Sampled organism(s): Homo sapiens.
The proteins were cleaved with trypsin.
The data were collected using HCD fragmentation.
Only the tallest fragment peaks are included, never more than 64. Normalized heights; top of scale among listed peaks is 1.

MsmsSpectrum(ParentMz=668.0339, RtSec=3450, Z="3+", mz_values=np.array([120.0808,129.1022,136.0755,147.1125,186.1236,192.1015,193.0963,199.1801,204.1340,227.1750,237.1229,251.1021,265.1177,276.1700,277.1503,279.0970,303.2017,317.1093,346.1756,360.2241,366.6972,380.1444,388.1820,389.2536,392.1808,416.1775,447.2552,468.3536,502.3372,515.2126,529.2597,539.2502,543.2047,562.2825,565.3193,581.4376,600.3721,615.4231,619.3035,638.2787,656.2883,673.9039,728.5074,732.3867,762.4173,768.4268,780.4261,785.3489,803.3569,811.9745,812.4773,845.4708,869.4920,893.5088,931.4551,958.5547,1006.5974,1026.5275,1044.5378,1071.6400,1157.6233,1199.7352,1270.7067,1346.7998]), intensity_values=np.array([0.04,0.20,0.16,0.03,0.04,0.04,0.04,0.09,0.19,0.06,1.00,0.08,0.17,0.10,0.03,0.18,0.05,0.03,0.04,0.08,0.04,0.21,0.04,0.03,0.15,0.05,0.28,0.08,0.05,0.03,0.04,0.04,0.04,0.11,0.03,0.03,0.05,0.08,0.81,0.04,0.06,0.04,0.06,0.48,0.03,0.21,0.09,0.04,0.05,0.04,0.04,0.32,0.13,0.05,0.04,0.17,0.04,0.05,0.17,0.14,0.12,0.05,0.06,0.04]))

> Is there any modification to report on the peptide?
Negative.

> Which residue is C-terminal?
That is lysine (K).

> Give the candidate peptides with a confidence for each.
TYDYLFKLLLIGDSGVGK (secure, 99%)

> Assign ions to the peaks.
a(2) = 237.1229; y(7) = 619.3035; y(8) = 732.3867; y(9) = 845.4708; y(5) = 447.2552; b(3) = 380.1444; y(1)-H2O = 129.1022; y(2) = 204.1340; internal YD = 279.0970; b(2) = 265.1177; b(8) = 1044.5378; y(10) = 958.5547; Y immonium = 136.0755; internal DYL = 392.1808; y(11) = 1071.6400; y(16) 2+ = 869.4920; b(9) = 1157.6233; y(6) = 562.2825; internal FK = 276.1700; internal LL-CO = 199.1801; y(4) = 360.2241; internal YD-CO = 251.1021; internal KLLL = 468.3536; b(5) = 656.2883; internal LL = 227.1750; b(10) = 1270.7067; y(12) = 1199.7352; internal LFKL = 502.3372; b(6) = 803.3569; y(3) = 303.2017; y(12) 2+ = 600.3721; b(8)-H2O = 1026.5275; y(13) 2+ = 673.9039; y(15) 2+ isotope = 812.4773; b(6)-H2O = 785.3489; internal DYLF = 539.2502; F immonium = 120.0808; y(15) 2+ = 811.9745; b(7) = 931.4551; y(8) 2+ = 366.6972; y(2)-H2O = 186.1236; b(5)-H2O = 638.2787; y(13) = 1346.7998; b(4) = 543.2047; y(1) = 147.1125; internal LFK = 389.2536; a(4) = 515.2126; internal GDSG = 317.1093

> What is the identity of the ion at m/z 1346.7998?
m/z 1346.7998 = y(13); the last 13 residues (FKLLLIGDSGVGK), charge 1+.